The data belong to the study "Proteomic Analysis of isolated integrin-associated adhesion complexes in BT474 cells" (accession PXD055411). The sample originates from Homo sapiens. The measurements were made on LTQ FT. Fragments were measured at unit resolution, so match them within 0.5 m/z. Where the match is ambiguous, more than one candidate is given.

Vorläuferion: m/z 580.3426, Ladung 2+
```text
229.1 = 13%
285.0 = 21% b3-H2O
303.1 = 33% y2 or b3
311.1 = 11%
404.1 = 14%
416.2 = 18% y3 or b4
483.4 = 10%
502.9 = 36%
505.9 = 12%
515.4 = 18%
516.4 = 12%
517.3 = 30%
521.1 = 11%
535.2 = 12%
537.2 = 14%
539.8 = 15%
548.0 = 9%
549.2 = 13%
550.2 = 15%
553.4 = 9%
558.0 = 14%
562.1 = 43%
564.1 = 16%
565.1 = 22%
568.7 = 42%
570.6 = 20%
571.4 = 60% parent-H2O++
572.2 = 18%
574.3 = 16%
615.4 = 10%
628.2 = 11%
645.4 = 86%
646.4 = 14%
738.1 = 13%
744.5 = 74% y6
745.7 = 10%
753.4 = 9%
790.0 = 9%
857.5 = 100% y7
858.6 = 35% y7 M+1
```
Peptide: GTK(ox)ILQSIQR
Certainty: 90%
Formula: C49H90N16O16
Monoisotopic mass: 1158.6721 Da
Explained intensity: 36%
Source protein: E3 ubiquitin-protein ligase RNF128 (RNF128, Q8TEB7)
Protein positions: 176-185
Protein's organism: Homo sapiens